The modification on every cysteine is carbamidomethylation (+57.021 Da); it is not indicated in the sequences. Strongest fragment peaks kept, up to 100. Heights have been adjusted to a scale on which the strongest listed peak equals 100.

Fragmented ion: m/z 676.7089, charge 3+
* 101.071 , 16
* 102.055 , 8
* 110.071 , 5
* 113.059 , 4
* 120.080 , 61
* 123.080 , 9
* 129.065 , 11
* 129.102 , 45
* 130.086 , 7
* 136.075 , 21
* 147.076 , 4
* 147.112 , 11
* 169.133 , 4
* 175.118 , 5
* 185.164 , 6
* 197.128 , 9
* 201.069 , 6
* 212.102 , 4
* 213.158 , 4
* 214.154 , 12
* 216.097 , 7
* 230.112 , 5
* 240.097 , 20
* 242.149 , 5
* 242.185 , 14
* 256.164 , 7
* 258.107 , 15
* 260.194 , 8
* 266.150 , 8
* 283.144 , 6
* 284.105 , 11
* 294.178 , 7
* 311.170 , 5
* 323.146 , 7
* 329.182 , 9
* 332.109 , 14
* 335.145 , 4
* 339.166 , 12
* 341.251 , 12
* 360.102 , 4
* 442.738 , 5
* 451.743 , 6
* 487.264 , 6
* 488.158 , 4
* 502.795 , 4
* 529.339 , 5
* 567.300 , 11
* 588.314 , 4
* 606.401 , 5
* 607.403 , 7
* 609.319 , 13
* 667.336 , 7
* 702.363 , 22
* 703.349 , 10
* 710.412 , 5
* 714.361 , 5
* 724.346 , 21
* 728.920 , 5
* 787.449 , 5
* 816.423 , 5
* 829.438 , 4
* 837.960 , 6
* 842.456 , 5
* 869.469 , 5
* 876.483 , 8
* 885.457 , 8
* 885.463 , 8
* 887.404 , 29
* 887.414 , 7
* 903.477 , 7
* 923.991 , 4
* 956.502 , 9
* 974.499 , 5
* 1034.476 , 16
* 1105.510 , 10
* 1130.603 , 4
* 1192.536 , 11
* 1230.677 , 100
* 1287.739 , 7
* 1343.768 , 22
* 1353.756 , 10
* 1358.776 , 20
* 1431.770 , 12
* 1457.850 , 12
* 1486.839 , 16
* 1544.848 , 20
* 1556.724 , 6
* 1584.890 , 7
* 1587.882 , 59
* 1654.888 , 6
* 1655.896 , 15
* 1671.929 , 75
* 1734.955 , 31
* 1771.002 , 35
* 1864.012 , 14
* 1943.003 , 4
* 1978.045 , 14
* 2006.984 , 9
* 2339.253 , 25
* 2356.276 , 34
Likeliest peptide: EQVSQLLPEKFAEQLIR
How sure: firm, 99%
Also possible: none found
Modified residues: none; Elemental formula: C91H150N24O28; Theoretical neutral mass: 2027.1051 Da; Bond coverage: 10 of 16; Precursor neutral mass: 2027.105 Da
Marked peaks:
101.071	imm. Q
102.055	a1
120.080	imm. F
175.118	y1
230.112	a2
240.097	b2-H2O
258.107	b2
329.182	a3
339.166	b3-H2O
502.795	y8++
529.339	y4
667.336	b6-H2O
728.920	y12++
876.483	y7
1230.677	y10
1343.768	y11
1584.890	y13
1654.888	y14-NH3
1671.929	y14
1771.002	y15

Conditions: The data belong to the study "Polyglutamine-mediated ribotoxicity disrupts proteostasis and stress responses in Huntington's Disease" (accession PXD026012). The study's record names Homo sapiens and Mus musculus. Sample conditions: method: HCD, Orbitrap MS/MS peak list (MaxQuant). The proteins were cleaved with trypsin. Note that fragments of known charge are reported as if singly charged.